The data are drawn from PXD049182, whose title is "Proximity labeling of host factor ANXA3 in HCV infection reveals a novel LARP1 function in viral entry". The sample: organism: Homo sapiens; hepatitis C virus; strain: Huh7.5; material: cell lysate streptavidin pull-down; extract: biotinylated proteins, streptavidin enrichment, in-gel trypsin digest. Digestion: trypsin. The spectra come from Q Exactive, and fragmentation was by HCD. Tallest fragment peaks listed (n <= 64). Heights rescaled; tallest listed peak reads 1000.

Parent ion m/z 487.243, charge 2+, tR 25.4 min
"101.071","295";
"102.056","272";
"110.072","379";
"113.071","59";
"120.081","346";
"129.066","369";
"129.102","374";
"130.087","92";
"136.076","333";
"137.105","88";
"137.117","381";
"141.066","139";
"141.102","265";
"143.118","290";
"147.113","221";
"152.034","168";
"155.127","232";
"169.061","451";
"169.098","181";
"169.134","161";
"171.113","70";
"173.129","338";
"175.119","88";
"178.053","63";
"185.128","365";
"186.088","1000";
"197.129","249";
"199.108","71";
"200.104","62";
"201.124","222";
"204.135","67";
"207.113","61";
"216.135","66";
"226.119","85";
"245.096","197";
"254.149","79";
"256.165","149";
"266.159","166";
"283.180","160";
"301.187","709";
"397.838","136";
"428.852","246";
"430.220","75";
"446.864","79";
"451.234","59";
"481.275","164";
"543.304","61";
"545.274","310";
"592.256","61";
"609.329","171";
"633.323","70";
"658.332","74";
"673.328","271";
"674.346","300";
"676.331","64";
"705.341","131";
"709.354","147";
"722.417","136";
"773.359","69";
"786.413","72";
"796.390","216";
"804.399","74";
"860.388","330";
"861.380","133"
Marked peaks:
m/z 155.127: y1 +K[+8.0142]
m/z 283.180: y2 +Q
m/z 430.220: y3 +M[+15.9949]
m/z 543.304: y4 +L
m/z 658.332: y5 +D
m/z 773.359: y6 +D
m/z 860.388: y7 +S
m/z 201.124: b2 +IS
m/z 137.117: y1-H2O
m/z 266.159: y2-NH3
m/z 796.390: y7-CH4SO
m/z 173.129: a2
m/z 101.071: Imm-Q
Candidate: ISDDLM[+15.9949]QK[+8.0142], good, 90%
Monoisotopic mass: 972.4677 Da
Explained intensity: 20%